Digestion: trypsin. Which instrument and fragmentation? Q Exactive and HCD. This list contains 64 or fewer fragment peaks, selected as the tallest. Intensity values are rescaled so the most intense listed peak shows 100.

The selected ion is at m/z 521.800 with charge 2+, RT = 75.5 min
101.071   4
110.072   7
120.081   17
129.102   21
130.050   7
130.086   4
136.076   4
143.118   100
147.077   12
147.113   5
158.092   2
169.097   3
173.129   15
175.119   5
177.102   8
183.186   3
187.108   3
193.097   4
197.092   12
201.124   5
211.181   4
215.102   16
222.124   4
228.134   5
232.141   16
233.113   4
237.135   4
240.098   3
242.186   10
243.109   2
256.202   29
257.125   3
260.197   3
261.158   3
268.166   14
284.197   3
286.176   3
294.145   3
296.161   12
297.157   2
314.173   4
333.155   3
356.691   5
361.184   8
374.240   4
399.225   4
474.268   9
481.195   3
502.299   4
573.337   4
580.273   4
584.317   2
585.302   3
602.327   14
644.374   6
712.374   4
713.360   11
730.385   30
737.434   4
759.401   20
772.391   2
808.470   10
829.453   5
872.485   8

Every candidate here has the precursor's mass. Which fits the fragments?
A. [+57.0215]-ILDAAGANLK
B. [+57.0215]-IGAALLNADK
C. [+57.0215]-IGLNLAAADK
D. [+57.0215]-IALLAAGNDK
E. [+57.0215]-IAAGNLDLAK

Answer: A

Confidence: highly likely, 90%
Matched peaks: 143.118: a(1); 256.202: a(2); 129.102: y(1)-H2O; 759.401: y(8); 242.186: y(2)-H2O; 872.485: y(9); 644.374: y(7); 147.113: y(1); 502.299: y(5); 399.225: b(3); 314.173: y(7)-NH3(2+); 374.240: y(3); 130.086: y(1)-NH3; 573.337: y(6); 260.197: y(2); 284.197: b(2); 243.109: int(GAN)